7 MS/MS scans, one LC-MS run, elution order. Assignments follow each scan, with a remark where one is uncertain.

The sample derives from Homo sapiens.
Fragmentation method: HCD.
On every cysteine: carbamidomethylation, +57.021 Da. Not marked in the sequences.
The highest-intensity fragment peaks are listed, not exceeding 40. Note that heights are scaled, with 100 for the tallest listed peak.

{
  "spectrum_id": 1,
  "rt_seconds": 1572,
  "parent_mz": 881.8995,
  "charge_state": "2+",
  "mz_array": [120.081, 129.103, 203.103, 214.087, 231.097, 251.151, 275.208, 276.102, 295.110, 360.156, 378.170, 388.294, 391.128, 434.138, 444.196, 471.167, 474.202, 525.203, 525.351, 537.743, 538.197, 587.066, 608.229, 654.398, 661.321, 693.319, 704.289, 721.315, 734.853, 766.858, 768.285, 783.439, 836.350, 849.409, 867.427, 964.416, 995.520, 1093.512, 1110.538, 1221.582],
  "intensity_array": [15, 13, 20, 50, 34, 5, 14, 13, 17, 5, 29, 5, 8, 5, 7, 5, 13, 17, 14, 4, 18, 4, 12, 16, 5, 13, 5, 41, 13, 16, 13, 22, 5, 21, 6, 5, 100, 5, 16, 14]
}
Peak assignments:
- 120.08: imm F
- 129.10: y1-H2O
- 203.10: a2
- 231.10: b2
- 251.15: internal-HL
- 275.21: y2
- 276.10: internal-M[Oxidation]Q
- 295.11: internal-FM[Oxidation]
- 360.16: b3-H2O
- 378.17: b3
- 388.29: y3
- 391.13: internal-M[Oxidation]QD
- 525.20: b4
- 525.35: y4
- 538.20: internal-FM[Oxidation]QD
- 608.23: internal-PDEEH
- 654.40: y5
- 661.32: y11-CH4SO++
- 693.32: y11++
- 704.29: b6-CH4SO
- 721.32: internal-PDEEHL
- 734.85: y12-CH4SO++
- 766.86: y12++
- 768.29: b6
- 783.44: y6
- 995.52: y8
- 1093.51: y9-NH3
- 1110.54: y9
- 1221.58: y10-NH3
Possible peptides:
1. TEFM[Oxidation]QDPDEEHLKK 99%
Formula: C75H115N19O28S

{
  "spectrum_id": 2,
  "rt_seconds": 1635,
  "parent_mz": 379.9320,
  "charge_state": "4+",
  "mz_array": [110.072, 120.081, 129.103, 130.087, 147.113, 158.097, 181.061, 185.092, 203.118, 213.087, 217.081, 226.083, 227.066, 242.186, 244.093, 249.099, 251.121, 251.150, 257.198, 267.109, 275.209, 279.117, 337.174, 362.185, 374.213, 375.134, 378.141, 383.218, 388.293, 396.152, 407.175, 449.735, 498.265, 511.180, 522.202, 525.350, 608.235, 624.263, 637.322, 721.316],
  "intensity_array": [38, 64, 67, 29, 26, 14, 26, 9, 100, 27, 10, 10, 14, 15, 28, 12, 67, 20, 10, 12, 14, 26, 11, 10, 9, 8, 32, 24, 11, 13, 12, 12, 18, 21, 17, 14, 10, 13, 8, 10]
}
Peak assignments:
- 110.07: imm H
- 120.08: imm F
- 129.10: y1-H2O
- 130.09: y1-NH3
- 147.11: y1
- 185.09: internal-DP-CO
- 213.09: internal-DP
- 242.19: internal-LK
- 244.09: internal-QD
- 249.10: internal-EH-H2O
- 251.12: a2
- 251.15: internal-HL
- 257.20: y2-H2O
- 267.11: internal-EH
- 275.21: y2
- 279.12: b2
- 375.13: internal-MQD
- 378.14: internal-EEH-H2O
- 383.22: y6-H2O++
- 388.29: y3
- 396.15: internal-EEH
- 407.18: b3
- 449.74: y7++
- 498.27: y8++
- 511.18: internal-DEEH
- 522.20: b4
- 525.35: y4
- 608.24: internal-PDEEH
- 721.32: internal-PDEEHL
Possible peptides:
1. FMQDPDEEHLKK 99%
Formula: C66H101N17O22S

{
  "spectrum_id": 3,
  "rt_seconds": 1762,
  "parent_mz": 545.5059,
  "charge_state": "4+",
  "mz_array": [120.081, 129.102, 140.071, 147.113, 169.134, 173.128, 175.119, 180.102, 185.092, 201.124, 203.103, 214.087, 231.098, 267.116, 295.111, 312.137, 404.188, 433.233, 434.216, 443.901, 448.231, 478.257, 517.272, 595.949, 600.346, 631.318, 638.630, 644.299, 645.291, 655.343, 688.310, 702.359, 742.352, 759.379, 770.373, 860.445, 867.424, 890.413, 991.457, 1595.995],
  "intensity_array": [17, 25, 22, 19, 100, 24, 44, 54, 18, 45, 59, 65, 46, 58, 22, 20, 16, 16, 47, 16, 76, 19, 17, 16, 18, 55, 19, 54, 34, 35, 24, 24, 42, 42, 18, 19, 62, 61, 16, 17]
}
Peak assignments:
- 175.12: y1
- 404.19: y3
- 517.27: y4
- 631.32: y5
- 645.29: b13++
- 742.35: y6-NH3
- 759.38: y6
- 890.41: y7
- 991.46: y8
Possible peptides:
1. N[Deamidated]DGGLLSGSEKETMQNLNDR 60%
2. NDGGLLSGSEKETMQNLNDR via the M+1 peak 25%

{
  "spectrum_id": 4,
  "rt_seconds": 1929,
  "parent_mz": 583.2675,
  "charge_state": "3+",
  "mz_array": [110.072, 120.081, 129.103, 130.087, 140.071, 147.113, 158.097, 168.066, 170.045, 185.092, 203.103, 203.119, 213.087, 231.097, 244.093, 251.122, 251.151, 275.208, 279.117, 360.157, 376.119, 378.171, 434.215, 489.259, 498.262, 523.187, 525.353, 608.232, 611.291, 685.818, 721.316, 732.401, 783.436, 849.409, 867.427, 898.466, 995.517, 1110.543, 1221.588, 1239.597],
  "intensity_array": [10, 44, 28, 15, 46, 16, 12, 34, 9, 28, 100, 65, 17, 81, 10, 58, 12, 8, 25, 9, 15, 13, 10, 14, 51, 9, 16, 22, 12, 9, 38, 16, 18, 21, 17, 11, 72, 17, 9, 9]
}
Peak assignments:
- 110.07: imm H
- 120.08: imm F
- 129.10: y1-H2O
- 130.09: y1-NH3
- 147.11: y1
- 203.10: a2
- 213.09: b2-H2O
- 231.10: b2
- 251.12: internal-FM-CO
- 251.15: internal-HL
- 275.21: y2
- 279.12: internal-FM
- 360.16: b3-H2O
- 376.12: internal-MQ[Deamidated]D
- 378.17: b3
- 489.26: y8-H2O++
- 498.26: y8++
- 523.19: internal-FMQ[Deamidated]D
- 525.35: y4
- 608.23: internal-PDEEH
- 611.29: y10-H2O++
- 685.82: y11++
- 721.32: internal-PDEEHL
- 783.44: y6
- 898.47: y7
- 995.52: y8
- 1110.54: y9
- 1239.60: y10
Possible peptides:
1. TEFMQ[Deamidated]DPDEEHLKK 99%
Formula: C75H114N18O28S

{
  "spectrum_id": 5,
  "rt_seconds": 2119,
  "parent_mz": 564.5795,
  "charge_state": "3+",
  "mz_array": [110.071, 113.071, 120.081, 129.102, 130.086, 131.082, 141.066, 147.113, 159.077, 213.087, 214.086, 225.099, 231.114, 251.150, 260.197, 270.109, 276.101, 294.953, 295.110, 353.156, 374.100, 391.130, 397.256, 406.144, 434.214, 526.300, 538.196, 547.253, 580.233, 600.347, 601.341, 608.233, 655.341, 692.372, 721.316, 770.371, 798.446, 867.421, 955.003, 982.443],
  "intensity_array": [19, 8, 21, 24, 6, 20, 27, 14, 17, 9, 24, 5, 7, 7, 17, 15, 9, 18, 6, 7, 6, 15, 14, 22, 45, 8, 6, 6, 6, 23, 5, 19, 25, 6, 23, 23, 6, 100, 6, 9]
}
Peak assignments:
- 110.07: imm H
- 120.08: imm F
- 129.10: y1-H2O
- 130.09: y1-NH3
- 131.08: a2
- 141.07: b2-H2O
- 147.11: y1
- 159.08: b2
- 213.09: internal-DP
- 251.15: internal-HL
- 260.20: y2
- 270.11: b3-H2O
- 276.10: internal-M[Oxidation]Q
- 295.11: internal-FM[Oxidation]
- 391.13: internal-M[Oxidation]QD
- 397.26: y3
- 434.21: y7++
- 526.30: y4
- 538.20: internal-FM[Oxidation]QD
- 608.23: internal-PDEEH
- 655.34: y5
- 721.32: internal-PDEEHL
- 770.37: y6
- 867.42: y7
- 982.44: y8
Possible peptides:
1. GTEFM[Oxidation]QDPDEEHLK 99%
Formula: C71H106N18O28S

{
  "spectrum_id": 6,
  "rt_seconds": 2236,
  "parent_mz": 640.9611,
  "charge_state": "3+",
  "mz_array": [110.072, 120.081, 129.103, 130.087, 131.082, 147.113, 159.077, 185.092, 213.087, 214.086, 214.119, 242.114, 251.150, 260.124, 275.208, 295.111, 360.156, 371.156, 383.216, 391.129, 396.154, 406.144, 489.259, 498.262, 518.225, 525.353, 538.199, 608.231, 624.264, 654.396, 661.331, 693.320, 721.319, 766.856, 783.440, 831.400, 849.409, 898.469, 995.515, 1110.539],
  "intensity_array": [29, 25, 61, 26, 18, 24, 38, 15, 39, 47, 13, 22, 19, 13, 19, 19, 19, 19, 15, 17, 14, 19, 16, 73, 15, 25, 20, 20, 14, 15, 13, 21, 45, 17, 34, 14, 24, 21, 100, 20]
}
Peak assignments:
- 110.07: imm H
- 120.08: imm F
- 129.10: y1-H2O
- 130.09: y1-NH3
- 131.08: a2
- 147.11: y1
- 159.08: b2
- 185.09: internal-DP-CO
- 213.09: internal-DP
- 242.11: b3-H2O
- 251.15: internal-HL
- 260.12: b3
- 275.21: y2
- 295.11: internal-FM[Oxidation]
- 371.16: b4-H2O
- 383.22: y6-H2O++
- 391.13: internal-M[Oxidation]QD
- 396.15: internal-EEH
- 489.26: y8-H2O++
- 498.26: y8++
- 518.23: b5-H2O
- 525.35: y4
- 538.20: internal-FM[Oxidation]QD
- 608.23: internal-PDEEH
- 654.40: y5
- 693.32: y11++
- 721.32: internal-PDEEHL
- 766.86: y12++
- 783.44: y6
- 898.47: y7
- 995.52: y8
- 1110.54: y9
Possible peptides:
1. TGTEFM[Oxidation]QDPDEEHLKK 99%
Formula: C81H125N21O31S

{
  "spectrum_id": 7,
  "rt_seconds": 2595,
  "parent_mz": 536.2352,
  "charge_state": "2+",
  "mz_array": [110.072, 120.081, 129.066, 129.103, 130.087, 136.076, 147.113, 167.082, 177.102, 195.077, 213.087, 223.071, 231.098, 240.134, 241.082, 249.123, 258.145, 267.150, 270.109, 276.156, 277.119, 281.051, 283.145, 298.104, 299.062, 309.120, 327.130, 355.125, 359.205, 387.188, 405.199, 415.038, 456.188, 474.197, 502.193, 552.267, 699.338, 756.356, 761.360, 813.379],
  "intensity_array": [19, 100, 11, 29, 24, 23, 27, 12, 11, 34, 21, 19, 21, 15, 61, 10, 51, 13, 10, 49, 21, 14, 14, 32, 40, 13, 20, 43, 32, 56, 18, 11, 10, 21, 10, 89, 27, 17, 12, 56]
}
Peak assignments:
- 120.08: imm F
- 129.10: y1-H2O
- 130.09: y1-NH3
- 147.11: y1
- 231.10: a2
- 241.08: b2-H2O
- 249.12: internal-FE-CO
- 258.15: y2-H2O
- 276.16: y2
- 277.12: internal-FE
- 298.10: b3-H2O
- 355.13: b4-H2O
- 387.19: y3-H2O
- 405.20: y3
- 502.19: b5-H2O
- 552.27: y4
- 699.34: y5
- 756.36: y6
- 813.38: y7
Possible peptides:
1. EEGGFFEEK 99%
Formula: C48H66N10O18